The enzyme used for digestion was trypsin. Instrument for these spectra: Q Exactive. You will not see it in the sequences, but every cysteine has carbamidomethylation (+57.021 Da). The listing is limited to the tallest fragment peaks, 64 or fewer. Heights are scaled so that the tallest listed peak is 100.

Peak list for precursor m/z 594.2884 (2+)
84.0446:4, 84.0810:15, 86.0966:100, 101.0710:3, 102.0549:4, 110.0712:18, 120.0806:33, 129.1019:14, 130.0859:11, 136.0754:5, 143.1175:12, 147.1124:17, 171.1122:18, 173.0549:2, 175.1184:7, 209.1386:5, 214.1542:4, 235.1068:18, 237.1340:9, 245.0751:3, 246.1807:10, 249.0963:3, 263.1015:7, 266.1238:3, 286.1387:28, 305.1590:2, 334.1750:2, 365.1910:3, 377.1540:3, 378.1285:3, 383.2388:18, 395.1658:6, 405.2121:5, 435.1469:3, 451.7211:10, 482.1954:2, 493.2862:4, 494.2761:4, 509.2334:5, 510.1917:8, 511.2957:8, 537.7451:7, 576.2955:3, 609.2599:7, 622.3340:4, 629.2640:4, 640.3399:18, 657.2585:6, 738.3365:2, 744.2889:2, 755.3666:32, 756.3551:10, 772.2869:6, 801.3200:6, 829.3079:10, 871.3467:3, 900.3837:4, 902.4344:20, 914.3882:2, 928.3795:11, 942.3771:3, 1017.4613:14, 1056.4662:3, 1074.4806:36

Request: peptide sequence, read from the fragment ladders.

At charge 2+, a precursor m/z of 594.2884 gives a neutral mass of 1186.562 Da.

y ladder (C-terminus first), start = water + proton (19.018):
y1 147.1124: +128.0946 = K
y2 246.1807: +99.0683 = V
y3 383.2388: +137.0581 = H
y4 511.2957: +128.0569 = Q
y5 640.3399: +129.0442 = E
y6 755.3666: +115.0267 = D
y7 902.4344: +147.0678 = F
y8 1017.4613: +115.0269 = D
y9 1074.4806: +57.0193 = G
Gap between the last y ion and the whole peptide (MH+): 113.09 = L/I

Take a proton (1.007) as the start and read the b series from the N-terminus:
b2 171.1122: +170.1049 = maybe A + V, or G + L/I; order not shown
b3 286.1387: +115.0265 = D

The spectrum is assigned to LGDFDEQHVK, calculated mass 1186.562 Da. Note that the steps do not separate L from I.

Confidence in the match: 99%
Explained peaks: 147.11 y1, 246.18 y2, 383.24 y3, 511.30 y4, 640.34 y5, 755.37 y6, 902.43 y7, 451.72 y7^2, 1017.46 y8, 509.23 y8^2, 1074.48 y9, 537.75 y9^2, 171.11 b2, 286.14 b3, 129.10 y1-H2O, 130.09 y1-NH3, 493.29 y4-H2O, 494.28 y4-NH3, 622.33 y5-H2O, 738.34 y6-NH3, 1056.47 y9-H2O, 143.12 a2, 173.05 GD internal, 209.14 HV-CO internal, 235.11 DF-CO internal, 237.13 HV internal, 245.08 DE internal, 263.10 DF internal, 266.12 QH internal, 365.19 QHV internal, 377.15 EQH-H2O internal, 378.13 DFD internal, 395.17 EQH internal, 435.15 GDFD internal, 510.19 DEQH internal, 84.04 immonium E-H2O, 84.08 immonium K-NH3, 86.10 immonium L/I, 101.07 immonium Q, 102.05 immonium E, 110.07 immonium H, 120.08 immonium F